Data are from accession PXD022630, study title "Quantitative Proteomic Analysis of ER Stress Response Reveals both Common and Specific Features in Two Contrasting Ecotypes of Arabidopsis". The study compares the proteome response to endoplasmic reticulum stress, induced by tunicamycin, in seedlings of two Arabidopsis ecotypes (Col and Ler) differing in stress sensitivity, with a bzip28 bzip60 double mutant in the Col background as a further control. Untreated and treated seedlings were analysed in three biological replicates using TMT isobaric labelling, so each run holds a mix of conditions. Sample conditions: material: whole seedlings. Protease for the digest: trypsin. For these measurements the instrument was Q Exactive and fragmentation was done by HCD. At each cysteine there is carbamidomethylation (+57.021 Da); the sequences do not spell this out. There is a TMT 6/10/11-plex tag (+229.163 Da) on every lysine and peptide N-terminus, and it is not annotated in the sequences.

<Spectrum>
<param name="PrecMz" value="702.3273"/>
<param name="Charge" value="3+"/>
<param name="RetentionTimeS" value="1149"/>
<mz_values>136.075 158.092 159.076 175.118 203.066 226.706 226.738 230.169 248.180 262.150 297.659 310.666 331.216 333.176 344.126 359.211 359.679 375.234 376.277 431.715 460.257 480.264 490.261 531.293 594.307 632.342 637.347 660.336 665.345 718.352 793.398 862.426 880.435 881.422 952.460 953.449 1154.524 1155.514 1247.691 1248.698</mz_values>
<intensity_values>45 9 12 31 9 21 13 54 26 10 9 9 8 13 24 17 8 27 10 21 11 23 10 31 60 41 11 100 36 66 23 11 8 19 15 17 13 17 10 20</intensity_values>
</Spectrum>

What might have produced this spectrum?
SYNAQSASDAYPMDISR (prob. 0.99)

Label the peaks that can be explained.
mz,ion
136.075,Imm-Y
158.092,y1-17
159.076,int(SA)
175.118,y1
203.066,int(SD)
230.169,cleaved tag
262.150,y2
344.126,int(PMD)
359.679,y6^2
375.234,y3
480.264,b2
490.261,y4
594.307,b3
637.347,a4
665.345,b4
718.352,y6
793.398,b5
862.426,b6-18
880.435,b6
881.422,y7
952.460,y8
953.449,y8 M+1
1154.524,y10
1155.514,y10 M+1

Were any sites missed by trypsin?
No missed sites.